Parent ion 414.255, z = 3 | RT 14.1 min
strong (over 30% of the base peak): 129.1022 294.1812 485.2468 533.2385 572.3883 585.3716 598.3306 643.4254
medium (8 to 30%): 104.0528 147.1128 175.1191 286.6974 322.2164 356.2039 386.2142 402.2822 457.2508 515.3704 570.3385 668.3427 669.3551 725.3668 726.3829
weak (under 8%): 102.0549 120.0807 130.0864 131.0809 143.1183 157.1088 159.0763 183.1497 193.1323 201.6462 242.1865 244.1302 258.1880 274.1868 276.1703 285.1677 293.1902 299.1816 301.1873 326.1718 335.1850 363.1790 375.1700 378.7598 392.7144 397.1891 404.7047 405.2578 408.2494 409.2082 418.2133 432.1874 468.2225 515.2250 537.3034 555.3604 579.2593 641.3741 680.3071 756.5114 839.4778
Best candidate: NALADLQIRVK (prob. 0.80)
Neutral mass: 1239.743 Da
Marked peaks:
129.1022	y1-H2O
130.0864	y1-NH3
147.1128	y1
193.1323	y3-NH3²⁺
201.6462	y3²⁺
258.1880	y4²⁺
322.2164	y5²⁺
378.7598	y6²⁺
402.2822	y3
408.2494	precursor-H2O³⁺
515.3704	y4
598.3306	b6
643.4254	y5
726.3829	b7
756.5114	y6
839.4778	b8

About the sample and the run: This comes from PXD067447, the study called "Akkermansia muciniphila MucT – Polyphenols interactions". Sample: Akkermansia muciniphila ATCC BAA-835. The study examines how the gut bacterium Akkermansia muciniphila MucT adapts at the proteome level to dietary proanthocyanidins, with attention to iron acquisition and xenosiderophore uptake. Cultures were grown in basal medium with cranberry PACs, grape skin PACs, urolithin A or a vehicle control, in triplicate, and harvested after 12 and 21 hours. Experimental condition: strain: MucT (ATCC BAA-835); material: cells; medium: basal medium; treatment: vehicle control; time: 21 h. The peptides come from proteins digested with trypsin. The measurements used Orbitrap Exploris 480 as the mass spectrometer and HCD for fragmentation.